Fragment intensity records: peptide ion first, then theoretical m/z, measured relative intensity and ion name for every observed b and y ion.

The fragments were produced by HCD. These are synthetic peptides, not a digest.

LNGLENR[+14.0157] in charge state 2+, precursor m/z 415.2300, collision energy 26
<189.135, 6> (y1)
<228.134, 26> (b2)
<285.156, 13> (b3)
<303.178, 20> (y2)
<358.688, 5> (y6^2+)
<432.220, 68> (y3)
<545.304, 14> (y4)
<602.326, 100> (y5)
<716.369, 47> (y6)

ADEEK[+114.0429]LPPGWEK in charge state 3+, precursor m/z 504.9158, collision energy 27
<147.113, 7> (y1)
<187.071, 14> (b2)
<276.155, 3> (y2)
<308.658, 5> (y5^2+)
<316.114, 5> (b3)
<344.151, 3> (b5^2+)
<357.184, 96> (y6^2+)
<400.693, 4> (b6^2+)
<445.157, 8> (b4)
<449.219, 3> (b7^2+)
<462.235, 3> (y3)
<519.256, 8> (y4)
<534.795, 1> (y8^2+)
<616.309, 87> (y5)
<687.294, 23> (b5)
<713.362, 100> (y6)
<800.378, 39> (b6)
<826.446, 4> (y7)

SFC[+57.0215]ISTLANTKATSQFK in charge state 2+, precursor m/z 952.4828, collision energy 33
<147.113, 12> (y1)
<235.108, 27> (b2)
<294.181, 27> (y2)
<395.138, 100> (b3)
<508.222, 9> (b4)
<610.320, 22> (y5)
<655.359, 8> (y12^2+)
<681.357, 30> (y6)
<698.875, 10> (y13^2+)
<809.452, 10> (y7)
<835.433, 29> (y15^2+)
<910.499, 10> (y8)
<1024.542, 28> (y9)
<1095.579, 73> (y10)
<1208.663, 34> (y11)
<1309.711, 26> (y12)
<1396.743, 53> (y13)

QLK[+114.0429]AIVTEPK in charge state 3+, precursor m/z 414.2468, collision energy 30
<147.113, 8> (y1)
<237.632, 1> (y4^2+)
<242.150, 4> (b2)
<244.166, 100> (y2)
<278.166, 1> (b4^2+)
<287.166, 3> (y5^2+)
<373.208, 4> (y3)
<474.256, 49> (y4)
<500.295, 2> (y8^2+)
<555.325, 11> (b4)
<573.324, 52> (y5)
<668.409, 4> (b5)
<686.408, 7> (y6)
<757.445, 4> (y7)